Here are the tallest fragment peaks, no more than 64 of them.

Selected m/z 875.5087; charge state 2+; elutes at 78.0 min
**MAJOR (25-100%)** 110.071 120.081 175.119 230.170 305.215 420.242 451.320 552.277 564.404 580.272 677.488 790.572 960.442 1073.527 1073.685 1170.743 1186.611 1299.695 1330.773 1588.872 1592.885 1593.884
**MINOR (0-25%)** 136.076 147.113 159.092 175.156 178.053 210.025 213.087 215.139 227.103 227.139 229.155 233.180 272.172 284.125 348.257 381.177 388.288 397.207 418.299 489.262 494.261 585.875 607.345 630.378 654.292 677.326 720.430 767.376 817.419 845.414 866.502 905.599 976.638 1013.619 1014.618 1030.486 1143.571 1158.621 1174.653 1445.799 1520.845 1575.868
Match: [+304.2071]-DC[+57.0215]PPADLIIK[+304.2071]
Confidence: firm, 99%
Calculated mass: 1748.9992 Da
Explained intensity: 62%
Bond coverage: 9 of 9
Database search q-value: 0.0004
Protein: Glutathione S-transferase theta-1 (Gstt1, Q64471)
Position in protein: 219-228
Protein's organism: Mus musculus
Identified fragments: 284.13 -> internal PAD, 305.22 -> cleaved tag, 381.18 -> internal PPAD, 397.21 -> internal PADL, 420.24 -> b1, 451.32 -> y1, 494.26 -> internal PPADL, 552.28 -> a2, 564.40 -> y2, 580.27 -> b2, 585.88 -> y8++, 607.35 -> internal PPADLI, 677.33 -> b3, 677.49 -> y3, 790.57 -> y4, 817.42 -> a5, 845.41 -> b5, 866.50 -> precursor-H2O++, 905.60 -> y5, 960.44 -> b6, 976.64 -> y6, 1073.53 -> b7, 1073.69 -> y7, 1158.62 -> a8, 1170.74 -> y8, 1186.61 -> b8, 1299.70 -> b9, 1330.77 -> y9

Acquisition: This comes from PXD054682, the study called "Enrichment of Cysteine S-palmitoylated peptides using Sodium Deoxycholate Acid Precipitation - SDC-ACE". The study's record names Acyrthosiphon pisum and Mus musculus. Protein cleavage by trypsin. Fragmentation used: HCD.